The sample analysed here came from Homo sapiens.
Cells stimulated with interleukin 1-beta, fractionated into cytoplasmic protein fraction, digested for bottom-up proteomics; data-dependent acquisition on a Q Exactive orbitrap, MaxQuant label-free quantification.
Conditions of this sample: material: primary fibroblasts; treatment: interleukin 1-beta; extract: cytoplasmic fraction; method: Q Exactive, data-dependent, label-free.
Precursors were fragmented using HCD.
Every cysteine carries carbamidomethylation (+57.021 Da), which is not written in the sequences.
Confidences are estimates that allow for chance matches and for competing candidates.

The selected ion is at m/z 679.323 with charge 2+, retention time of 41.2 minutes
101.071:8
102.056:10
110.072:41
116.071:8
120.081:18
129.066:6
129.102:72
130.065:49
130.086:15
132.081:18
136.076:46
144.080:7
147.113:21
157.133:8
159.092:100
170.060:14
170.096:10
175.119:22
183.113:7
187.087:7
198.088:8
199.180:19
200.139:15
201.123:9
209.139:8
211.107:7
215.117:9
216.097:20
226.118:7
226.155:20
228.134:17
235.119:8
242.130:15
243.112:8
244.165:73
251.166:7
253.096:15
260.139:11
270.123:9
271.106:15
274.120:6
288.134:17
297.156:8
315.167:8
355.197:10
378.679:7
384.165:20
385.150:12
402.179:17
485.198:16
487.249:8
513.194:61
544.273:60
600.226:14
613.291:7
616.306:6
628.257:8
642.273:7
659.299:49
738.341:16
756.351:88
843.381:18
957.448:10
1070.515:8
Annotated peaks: 102.06 is Imm-E, 129.10 is y1-H2O, 130.09 is y1-NH3, 147.11 is y1, 159.09 is Imm-W, 183.11 is internal LS-H2O, 198.09 is internal TN-H2O, 200.14 is internal NL-CO, 201.12 is internal LS, 216.10 is internal TN, 226.16 is y2-H2O, 228.13 is internal NL, 244.17 is y2, 260.14 is a2, 270.12 is b2-H2O, 288.13 is b2, 297.16 is internal NLS-H2O, 315.17 is internal NLS, 355.20 is y3-H2O, 378.68 is y8++, 384.17 is b3-H2O, 385.15 is b3-NH3, 402.18 is b3, 487.25 is y5, 513.19 is internal PN[Deamidated]GGGE, 544.27 is y6, 642.27 is y7-NH3, 659.30 is y7, 738.34 is y8-H2O, 756.35 is y8, 843.38 is y9, 1070.52 is y11
Possible sequences:
  WTNLSPN[Deamidated]GGGEPK (99%)
Formula: C59H88N16O21
Share of listed intensity explained: 65%
Protein's organism: Homo sapiens
Residues whose order the peaks leave open: W1-T2, G9-E11